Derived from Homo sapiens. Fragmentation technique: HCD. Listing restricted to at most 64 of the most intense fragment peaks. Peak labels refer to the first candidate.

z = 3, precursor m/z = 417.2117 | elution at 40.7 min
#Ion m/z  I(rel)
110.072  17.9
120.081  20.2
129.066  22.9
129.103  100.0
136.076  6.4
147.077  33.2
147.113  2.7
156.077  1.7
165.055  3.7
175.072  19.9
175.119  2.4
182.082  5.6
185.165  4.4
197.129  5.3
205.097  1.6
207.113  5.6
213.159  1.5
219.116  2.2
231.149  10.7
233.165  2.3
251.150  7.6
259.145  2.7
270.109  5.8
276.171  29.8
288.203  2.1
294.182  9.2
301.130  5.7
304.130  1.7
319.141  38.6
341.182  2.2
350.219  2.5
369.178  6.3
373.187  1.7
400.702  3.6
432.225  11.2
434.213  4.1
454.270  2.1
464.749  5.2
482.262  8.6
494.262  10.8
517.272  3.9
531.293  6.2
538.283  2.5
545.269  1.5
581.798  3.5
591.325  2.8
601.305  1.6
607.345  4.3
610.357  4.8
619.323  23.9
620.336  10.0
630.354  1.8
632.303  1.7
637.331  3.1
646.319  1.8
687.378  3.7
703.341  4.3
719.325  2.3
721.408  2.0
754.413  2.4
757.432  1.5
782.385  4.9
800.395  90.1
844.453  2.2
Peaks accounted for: 182.082 y1, 319.141 y2, 432.225 y3, 531.293 y4, 646.319 y5, 703.341 y6, 800.395 y7, 400.702 y7^2, 464.749 y8^2, 538.283 y9^2, 581.798 y10^2, 175.072 b2, 301.130 y2-18, 782.385 y7-18, 304.130 b3-18, 147.077 a2, 185.165 int VI-28, 213.159 int VI, 251.150 int IH, 270.109 int PGD, 276.171 int FK, 350.219 int VIH, 369.178 int PGDV, 482.262 int PGDVI, 619.323 int PGDVIH, 110.072 immonium H, 120.081 immonium F, 136.076 immonium Y
Assignment: SSFKPGDVIHY
Reliability: high
Not ruled out: n/a
Molecular formula: C58H84N14O17; Matched intensity: 60%; From protein: CMP-N-acetylneuraminate-poly-alpha-2,8-sialyltransferase (ST8SIA4, Q92187); Observed mass: 1248.613 Da; Stretches of unproven order: none